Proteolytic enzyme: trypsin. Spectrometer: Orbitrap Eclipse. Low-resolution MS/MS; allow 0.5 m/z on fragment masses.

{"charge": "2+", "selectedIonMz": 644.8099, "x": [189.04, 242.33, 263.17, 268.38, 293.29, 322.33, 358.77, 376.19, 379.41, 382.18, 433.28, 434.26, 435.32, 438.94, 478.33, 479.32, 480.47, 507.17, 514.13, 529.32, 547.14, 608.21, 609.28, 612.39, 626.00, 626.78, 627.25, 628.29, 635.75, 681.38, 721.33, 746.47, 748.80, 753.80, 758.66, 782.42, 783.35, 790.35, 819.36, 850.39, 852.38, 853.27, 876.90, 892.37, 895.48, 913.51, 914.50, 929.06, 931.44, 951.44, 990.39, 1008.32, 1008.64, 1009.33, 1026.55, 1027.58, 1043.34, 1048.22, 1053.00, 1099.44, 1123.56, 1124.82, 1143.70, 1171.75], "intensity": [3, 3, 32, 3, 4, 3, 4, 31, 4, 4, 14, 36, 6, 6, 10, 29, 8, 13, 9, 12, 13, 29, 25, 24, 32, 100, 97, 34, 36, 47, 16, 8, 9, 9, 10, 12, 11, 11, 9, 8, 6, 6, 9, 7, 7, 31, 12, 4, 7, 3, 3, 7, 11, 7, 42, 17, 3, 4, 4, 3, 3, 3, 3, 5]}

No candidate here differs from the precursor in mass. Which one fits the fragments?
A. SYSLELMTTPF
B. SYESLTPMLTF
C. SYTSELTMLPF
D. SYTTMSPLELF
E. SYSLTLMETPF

Choice C, SYTSELTMLPF. Matched b and y ions per candidate: 4 for A, 3 for B, 12 for C, 1 for D and 4 for E.

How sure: almost certain, 99%
Matched peaks: 263.17 y2+, 376.19 y3+, 507.17 y4+, 608.21 y5+, 721.33 y6+, 850.39 y7+, 681.38 b6+, 782.42 b7+, 913.51 b8+, 1026.55 b9+, 1123.56 b10+, 895.48 b8-H2O+, 1008.64 b9-H2O+, 635.75 prec-H2O++, 914.50 b8+ isotope, 1027.58 b9+ isotope